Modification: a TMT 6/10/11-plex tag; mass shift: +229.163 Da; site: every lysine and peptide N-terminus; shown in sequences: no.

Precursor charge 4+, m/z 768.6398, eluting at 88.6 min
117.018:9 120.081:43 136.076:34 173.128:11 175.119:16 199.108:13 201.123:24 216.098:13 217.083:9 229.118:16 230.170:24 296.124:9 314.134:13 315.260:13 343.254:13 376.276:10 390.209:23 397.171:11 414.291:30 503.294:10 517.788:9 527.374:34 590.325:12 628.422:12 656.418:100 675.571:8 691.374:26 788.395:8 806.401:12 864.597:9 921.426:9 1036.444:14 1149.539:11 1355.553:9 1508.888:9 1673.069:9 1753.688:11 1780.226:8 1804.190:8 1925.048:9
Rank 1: IALEPTDTVEVYFQSLDDDTSISQR - 0.99
Modified residues: only the fixed ones; Formula: C131[13C]4H212N31[15N]O49; Theoretical neutral mass: 3070.5185 Da; Intensity explained: 82%; Cleavages seen: 13 of 24; From protein: isoleucine--tRNA ligase (KIW84_073892, A0A9D4VQP5); Position in protein: 1027-1051; Measured neutral mass: 3070.530 Da; Stretches of unproven order: P5-S15, S23-Q24
Peaks accounted for: {"y1": 175.12, "y3": 390.21, "y4": 503.29, "y5": 590.33, "y6": 691.37, "y7": 806.40, "y8": 921.43, "y9": 1036.44, "y10": 1149.54, "b1": 343.25, "b2": 414.29, "b3": 527.37, "b4": 656.42, "y7-H2O": 788.40, "a1": 315.26, "a4": 628.42, "internal-TV-CO": 173.13, "internal-PT": 199.11, "internal-TV": 201.12, "internal-QS": 216.10, "internal-TD": 217.08, "internal-VE": 229.12, "internal-PTD-H2O": 296.12, "internal-PTD": 314.13, "immonium F": 120.08, "immonium Y": 136.08, "cleaved tag": 230.17}

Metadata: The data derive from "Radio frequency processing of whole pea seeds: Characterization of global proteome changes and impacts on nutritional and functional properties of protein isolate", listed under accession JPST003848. Species: Lathyrus oleraceus subsp. oleraceus. Conditions of this sample: material: seed protein isolate. The digest was prepared with trypsin. Recorded with HCD fragmentation (instrument: Q Exactive).